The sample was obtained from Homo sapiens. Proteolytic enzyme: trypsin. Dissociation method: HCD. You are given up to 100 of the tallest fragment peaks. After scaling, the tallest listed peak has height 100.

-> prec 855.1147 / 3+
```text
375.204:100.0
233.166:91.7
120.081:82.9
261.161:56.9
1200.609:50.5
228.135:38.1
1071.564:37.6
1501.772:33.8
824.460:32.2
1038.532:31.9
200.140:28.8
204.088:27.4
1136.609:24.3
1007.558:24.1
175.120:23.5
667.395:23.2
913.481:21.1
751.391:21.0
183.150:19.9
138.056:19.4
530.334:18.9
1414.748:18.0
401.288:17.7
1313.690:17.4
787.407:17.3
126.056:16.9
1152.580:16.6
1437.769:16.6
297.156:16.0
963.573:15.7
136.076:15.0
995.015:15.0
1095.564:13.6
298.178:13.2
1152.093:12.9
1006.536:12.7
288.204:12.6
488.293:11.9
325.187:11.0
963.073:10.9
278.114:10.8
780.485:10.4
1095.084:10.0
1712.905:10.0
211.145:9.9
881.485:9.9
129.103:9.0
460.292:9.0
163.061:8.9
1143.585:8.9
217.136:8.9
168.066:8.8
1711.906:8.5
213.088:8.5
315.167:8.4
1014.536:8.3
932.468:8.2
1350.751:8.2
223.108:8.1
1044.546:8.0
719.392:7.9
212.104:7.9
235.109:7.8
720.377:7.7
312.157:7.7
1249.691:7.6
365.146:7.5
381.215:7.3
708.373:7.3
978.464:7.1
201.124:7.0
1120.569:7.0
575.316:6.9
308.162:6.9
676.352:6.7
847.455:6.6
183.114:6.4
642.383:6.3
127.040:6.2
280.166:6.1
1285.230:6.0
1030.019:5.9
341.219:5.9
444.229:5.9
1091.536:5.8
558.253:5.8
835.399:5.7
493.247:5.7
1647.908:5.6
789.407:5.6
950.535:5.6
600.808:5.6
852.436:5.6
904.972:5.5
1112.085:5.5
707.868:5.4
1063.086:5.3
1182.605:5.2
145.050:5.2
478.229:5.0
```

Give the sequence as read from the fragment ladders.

The neutral mass calculated from the precursor m/z 855.1147 and charge 3+ is 2562.322 Da.

Start at 19.018 (water plus a proton) and follow the y series from the C-terminus:
y1 175.120: +156.102 = R
y2 288.204: +113.084 = L/I
y3 401.288: +113.084 = L/I
y4 530.334: +129.046 = E
y5 667.395: +137.061 = H
y6 780.485: +113.090 = L/I
y8 1014.536: +234.051 = a mass that would fit M(+15.99) + S
y9 1071.564: +57.028 = G
y10 1200.609: +129.045 = E
y11 1313.690: +113.081 = L/I
y12 1414.748: +101.058 = T
y13 1501.772: +87.024 = S
y15 1711.906: +210.134 = a mass that would fit L/I + P
From the last y ion to the intact peptide (MH+): 851.42 = a stretch of undetermined residues

b ladder (N-terminus first), start = proton (1.007):
b2 261.161: +260.154 = a mass that would fit F + L/I
b3 375.204: +114.043 = N
b4 488.293: +113.089 = L/I
b5 575.316: +87.023 = S
b7 852.436: +277.120 = a mass that would fit N + Y

Sequence with mass gaps: [260.154 Da]NLS[277.120 Da][210.134 Da]STLEG[234.051 Da]LHELLR. Leu and Ile weigh the same, so both are written L.

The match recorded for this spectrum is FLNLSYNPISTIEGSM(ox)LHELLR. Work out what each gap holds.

The gap of 260.154 is FL, calculated 260.152.
The gap of 277.120 is YN, calculated 277.106.
The gap of 210.134 is PI, calculated 210.137.
The gap of 234.051 is SM(ox), calculated 234.067.
Its calculated mass is 2562.315 Da, and the precursor gives 2562.322.

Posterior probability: 0.99
Annotated peaks: 120.081: immonium F, 136.076: immonium Y, 175.120: y1, 183.114: internal LS-H2O, 183.150: internal PI-CO, 200.140: internal LN-CO, 201.124: internal LS, 211.145: internal PI, 212.104: internal NP, 228.135: internal LN, 233.166: a2, 261.161: b2, 278.114: internal YN, 280.166: internal PIS-H2O, 288.204: y2, 297.156: internal NLS-H2O, 298.178: internal PIS, 315.167: internal NLS, 325.187: internal NPI, 341.219: internal LNL, 365.146: internal SYN, 375.204: b3, 401.288: y3, 460.292: a4, 478.229: internal NLSY, 488.293: b4, 530.334: y4, 575.316: b5, 600.808: y10++, 667.395: y5, 707.868: y12++, 708.373: y12++ isotope, 719.392: y13-CH4SO++, 720.377: b6-H2O, 751.391: y13++, 780.485: y6, 835.399: b7-NH3, 847.455: y15-H2O++, 852.436: b7, 881.485: y16-CH4SO++, 904.972: y16-NH3++, 913.481: y16++, 995.015: y17++, 1006.536: y18-CH4SO++, 1014.536: y8, 1030.019: y18-NH3++, 1038.532: y18++, 1044.546: b9-H2O, 1071.564: y9, 1095.084: y19++, 1136.609: y10-CH4SO, 1143.585: y20-NH3++, 1152.093: y20++, 1182.605: y10-H2O, 1200.609: y10, 1249.691: y11-CH4SO, 1313.690: y11, 1350.751: y12-CH4SO, 1414.748: y12, 1437.769: y13-CH4SO, 1501.772: y13, 1647.908: y15-CH4SO, 1711.906: y15, 1712.905: y15 isotope